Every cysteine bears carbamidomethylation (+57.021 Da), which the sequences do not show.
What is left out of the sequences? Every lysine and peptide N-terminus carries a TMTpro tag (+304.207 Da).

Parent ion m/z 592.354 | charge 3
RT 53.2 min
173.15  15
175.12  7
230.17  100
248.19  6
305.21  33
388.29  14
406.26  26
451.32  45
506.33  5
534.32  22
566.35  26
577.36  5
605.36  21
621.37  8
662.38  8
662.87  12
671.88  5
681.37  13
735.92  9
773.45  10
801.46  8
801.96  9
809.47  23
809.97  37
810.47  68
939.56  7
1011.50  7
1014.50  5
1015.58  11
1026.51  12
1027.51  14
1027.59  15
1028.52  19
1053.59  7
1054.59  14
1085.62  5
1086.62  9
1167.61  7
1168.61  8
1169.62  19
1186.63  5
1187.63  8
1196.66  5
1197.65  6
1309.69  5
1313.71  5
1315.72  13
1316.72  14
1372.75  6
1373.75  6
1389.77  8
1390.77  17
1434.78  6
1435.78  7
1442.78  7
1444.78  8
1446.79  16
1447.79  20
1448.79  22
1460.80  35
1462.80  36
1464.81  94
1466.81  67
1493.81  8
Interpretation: TQAGKDDK
Match confidence: 0.99
PTMs: only the fixed ones
Intensity explained: 20%
Cleavages seen: 7 of 7
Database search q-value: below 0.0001
Organism: Homo sapiens
Fragment annotation:
ion	m/z
cleaved tag	305.21
b1	406.26
y1	451.32
a2	506.33
b2	534.32
y2	566.35
a3	577.36
b3	605.36
y6++	621.37
b4	662.38
b7++	662.87
y3	681.37

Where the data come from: Derived from Homo sapiens. Enzymatic digestion was performed using trypsin. The spectra come from Orbitrap Exploris 480, and fragmentation was by HCD.